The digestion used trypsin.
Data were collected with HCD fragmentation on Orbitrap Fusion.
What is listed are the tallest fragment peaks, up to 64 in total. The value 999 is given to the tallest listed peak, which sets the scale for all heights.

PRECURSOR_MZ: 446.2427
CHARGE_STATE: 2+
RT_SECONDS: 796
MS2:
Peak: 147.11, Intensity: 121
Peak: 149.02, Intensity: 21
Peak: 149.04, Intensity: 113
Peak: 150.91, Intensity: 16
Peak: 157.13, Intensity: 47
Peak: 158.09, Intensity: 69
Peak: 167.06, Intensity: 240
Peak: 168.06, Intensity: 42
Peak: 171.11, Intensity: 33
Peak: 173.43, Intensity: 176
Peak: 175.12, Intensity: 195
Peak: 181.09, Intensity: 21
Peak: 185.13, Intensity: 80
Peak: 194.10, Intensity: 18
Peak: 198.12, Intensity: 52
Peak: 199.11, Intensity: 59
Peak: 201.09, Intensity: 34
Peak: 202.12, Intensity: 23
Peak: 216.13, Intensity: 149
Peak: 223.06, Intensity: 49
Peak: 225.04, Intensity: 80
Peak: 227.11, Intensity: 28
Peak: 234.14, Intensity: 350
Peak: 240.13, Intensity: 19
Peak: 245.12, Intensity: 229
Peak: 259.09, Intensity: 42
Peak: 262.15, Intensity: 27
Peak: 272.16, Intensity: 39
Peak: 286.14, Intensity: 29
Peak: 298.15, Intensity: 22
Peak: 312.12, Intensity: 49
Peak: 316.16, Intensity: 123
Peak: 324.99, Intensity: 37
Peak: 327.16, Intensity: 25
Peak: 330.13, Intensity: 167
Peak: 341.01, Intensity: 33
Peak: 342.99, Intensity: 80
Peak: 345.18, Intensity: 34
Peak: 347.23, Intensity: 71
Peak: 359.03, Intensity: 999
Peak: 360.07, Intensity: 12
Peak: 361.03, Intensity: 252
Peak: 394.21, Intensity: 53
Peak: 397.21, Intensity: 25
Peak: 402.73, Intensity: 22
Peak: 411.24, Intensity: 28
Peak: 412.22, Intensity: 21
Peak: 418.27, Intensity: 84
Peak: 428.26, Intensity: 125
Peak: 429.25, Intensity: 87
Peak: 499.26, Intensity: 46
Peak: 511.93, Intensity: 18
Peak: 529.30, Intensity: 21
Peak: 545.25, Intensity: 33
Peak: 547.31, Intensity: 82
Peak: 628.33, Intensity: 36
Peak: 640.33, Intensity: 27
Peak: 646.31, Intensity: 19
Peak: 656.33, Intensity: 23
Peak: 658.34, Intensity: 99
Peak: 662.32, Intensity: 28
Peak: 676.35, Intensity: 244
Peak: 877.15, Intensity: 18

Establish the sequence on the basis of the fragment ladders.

Converting the precursor at m/z 446.2427 (2+) to neutral mass gives 890.471 Da.

y series (read from the C-terminus; start 19.018, water plus a proton):
y1 147.11: +128.09 = K
y2 234.14: +87.03 = S
y3 347.23: +113.09 = L/I
y4 418.27: +71.04 = A
y5 547.31: +129.04 = E
y6 676.35: +129.04 = E
Intact peptide (MH+) less the final y ion: 215.13 = a gap consistent with K + S

From a start of one proton (1.007), the b ions read from the N-terminal end:
b2 216.13: +215.12 = a gap consistent with K + S
b3 345.18: +129.05 = E
b5 545.25: +200.07 = a gap consistent with A + E, or C + P
b6 658.34: +113.09 = L/I
MH+ minus water minus the last b ion: 215.13 = a gap consistent with K + S

Together the steps give [215.12]EEALSK, with each open stretch written as its mass. Leu and Ile weigh the same, so both are written L.

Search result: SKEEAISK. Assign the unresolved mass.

The gap of 215.12 is SK, calculated 215.127.
Calculated mass 890.471 Da; observed 890.471 Da.

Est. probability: 0.99
Matched peaks:
147.11  y1
198.12  b2-H2O
199.11  b2-NH3
216.13  b2
234.14  y2
272.16  internal AIS
312.12  internal EEA-H2O
327.16  b3-H2O
330.13  internal EEA
345.18  b3
347.23  y3
394.21  y7-NH3²⁺
402.73  y7²⁺
418.27  y4
529.30  y5-H2O
545.25  b5
547.31  y5
640.33  b6-H2O
658.34  b6
676.35  y6